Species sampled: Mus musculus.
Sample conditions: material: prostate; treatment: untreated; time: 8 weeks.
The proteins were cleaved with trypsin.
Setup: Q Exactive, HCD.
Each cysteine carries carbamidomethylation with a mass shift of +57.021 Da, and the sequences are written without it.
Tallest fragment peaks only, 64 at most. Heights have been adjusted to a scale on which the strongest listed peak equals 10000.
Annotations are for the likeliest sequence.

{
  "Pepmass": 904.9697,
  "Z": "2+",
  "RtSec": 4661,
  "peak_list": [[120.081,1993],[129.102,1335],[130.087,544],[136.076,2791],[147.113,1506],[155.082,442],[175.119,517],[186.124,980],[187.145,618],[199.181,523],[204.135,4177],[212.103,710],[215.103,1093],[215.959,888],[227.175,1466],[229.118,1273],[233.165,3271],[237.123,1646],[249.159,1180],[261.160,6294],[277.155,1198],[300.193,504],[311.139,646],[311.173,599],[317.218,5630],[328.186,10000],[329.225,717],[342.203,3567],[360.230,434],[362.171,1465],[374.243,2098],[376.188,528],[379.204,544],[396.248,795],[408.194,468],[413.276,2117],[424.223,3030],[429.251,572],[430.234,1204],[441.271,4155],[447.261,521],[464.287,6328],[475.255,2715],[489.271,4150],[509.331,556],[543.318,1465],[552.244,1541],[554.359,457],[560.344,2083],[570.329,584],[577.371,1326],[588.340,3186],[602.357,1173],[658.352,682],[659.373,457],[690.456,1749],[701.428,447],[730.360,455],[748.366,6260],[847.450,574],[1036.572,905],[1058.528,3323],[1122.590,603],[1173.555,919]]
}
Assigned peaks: 120.081 (immonium F), 129.102 (y1-H2O), 130.087 (y1-NH3), 136.076 (immonium Y), 147.113 (y1), 233.165 (a2), 261.160 (b2), 311.173 (int. PNV), 328.186 (int. LVD), 408.194 (y3), 424.223 (b3), 552.244 (y5), 730.360 (y7-H2O), 748.366 (y7), 1058.528 (y10), 1173.555 (y11)
Candidates, best first:
  LFYLVDPNVPVGSCTK | 99%
Calculated mass: 1807.9179 Da | Error: +3.9 ppm | Backbone bonds with an ion: 8 of 15 | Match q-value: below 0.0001 | Protein's organism: Mus musculus